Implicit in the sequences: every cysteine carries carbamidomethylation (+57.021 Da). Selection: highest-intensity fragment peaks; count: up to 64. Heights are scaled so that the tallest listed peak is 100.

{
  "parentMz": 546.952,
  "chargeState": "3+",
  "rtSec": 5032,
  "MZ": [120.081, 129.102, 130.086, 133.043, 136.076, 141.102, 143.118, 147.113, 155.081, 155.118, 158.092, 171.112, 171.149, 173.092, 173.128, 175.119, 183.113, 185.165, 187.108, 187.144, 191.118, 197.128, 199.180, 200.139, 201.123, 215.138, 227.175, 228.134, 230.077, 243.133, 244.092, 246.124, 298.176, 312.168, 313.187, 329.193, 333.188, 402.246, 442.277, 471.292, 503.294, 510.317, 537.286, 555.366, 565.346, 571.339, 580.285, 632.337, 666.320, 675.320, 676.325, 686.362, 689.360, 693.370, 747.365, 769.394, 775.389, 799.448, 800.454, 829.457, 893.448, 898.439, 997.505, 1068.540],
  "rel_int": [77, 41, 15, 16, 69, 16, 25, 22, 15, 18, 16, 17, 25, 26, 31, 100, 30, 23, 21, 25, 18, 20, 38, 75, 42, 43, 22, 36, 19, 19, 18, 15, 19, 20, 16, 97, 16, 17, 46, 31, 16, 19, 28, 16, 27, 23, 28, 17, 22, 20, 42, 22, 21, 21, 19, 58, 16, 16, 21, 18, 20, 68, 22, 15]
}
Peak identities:
mz,ion
175.12,y1 +R
510.32,y4 +VHV
769.39,y7 +GSD
898.44,y8 +E
997.51,y9 +V
1068.54,y10 +A
228.13,b2 +NL
158.09,y1-NH3
200.14,a2
Likeliest peptide: NLELTAVEGSDVHVR (0.99)
Elemental formula: C69H115N21O25
Calculated monoisotopic mass: 1637.8373 Da
Cleavages seen: 7 of 14
From protein: Enoyl-[acyl-carrier-protein] reductase, mitochondrial (Mecr, Q9DCS3)
Location: 62-76
Species: Mus musculus
Precursor neutral mass: 1637.834 Da
Order not shown by the fragments: N1-L2, E3-T5, G9-D11, V12-V14

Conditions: This sample is of Mus musculus origin. Recorded for this sample: genotype: wild type. The proteins underwent trypsin digestion. Instrument = Q Exactive Plus; fragmentation = HCD.